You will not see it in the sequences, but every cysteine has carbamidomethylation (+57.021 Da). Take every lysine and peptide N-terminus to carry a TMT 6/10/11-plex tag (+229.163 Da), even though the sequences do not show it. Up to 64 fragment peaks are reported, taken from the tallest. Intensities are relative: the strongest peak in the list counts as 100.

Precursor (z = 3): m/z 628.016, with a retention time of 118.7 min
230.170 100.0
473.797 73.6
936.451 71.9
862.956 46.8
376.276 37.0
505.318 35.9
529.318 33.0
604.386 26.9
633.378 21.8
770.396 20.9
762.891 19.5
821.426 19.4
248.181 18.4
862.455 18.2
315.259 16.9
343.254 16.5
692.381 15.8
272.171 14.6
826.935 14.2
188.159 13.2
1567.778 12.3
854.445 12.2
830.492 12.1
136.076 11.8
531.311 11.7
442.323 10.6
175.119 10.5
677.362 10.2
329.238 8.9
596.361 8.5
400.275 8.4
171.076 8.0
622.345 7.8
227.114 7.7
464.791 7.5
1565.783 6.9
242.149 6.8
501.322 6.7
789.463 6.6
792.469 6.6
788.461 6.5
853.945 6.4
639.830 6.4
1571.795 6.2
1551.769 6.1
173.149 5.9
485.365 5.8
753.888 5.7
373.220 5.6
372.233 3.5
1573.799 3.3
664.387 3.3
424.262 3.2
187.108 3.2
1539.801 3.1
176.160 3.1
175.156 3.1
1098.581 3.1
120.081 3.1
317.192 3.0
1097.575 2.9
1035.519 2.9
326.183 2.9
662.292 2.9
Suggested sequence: LGEYEDVSRVEK
Conf.: 99%
Modifications: only the fixed ones; Formula: C77[13C]8H138N18[15N]2O27; Monoisotopic mass: 1881.0249 Da; Intensity explained: 62%; Cleavages seen: 10 of 11; From protein: Tubulin-folding cofactor B (TBCB, Q99426); Precursor neutral mass: 1881.026 Da; Stretches of unproven order: S8-R9
Labelled peaks: 230.170 whole tag; 473.797 y6^2; 936.451 b6; 376.276 y1; 505.318 y2; 529.318 b3; 604.386 y3; 770.396 y11^2; 821.426 b5; 315.259 a1; 343.254 b1; 692.381 b4; 830.492 y5-17; 136.076 imm Y; 531.311 y7^2; 677.362 y9^2; 400.275 b2; 622.345 precursor-17^3; 464.791 y6-18^2; 501.322 a3; 639.830 b9^2; 753.888 b11^2; 372.233 y4-17^2; 664.387 a4; 424.262 y5^2; 187.108 int. VS; 1035.519 b7

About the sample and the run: Organism of origin: Homo sapiens. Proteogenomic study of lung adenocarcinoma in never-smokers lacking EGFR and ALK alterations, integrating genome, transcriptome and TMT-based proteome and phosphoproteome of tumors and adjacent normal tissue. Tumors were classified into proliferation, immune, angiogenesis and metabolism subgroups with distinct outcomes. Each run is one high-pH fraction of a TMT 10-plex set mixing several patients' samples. Conditions of this sample: material: lung tissue; clinical group: never-smoker lung adenocarcinoma without EGFR or ALK alteration; extract: tryptic peptides, high-pH reversed-phase fraction, global proteome; fraction: 5. Protein digestion was performed with trypsin. Instrument and fragmentation method: Q Exactive, HCD.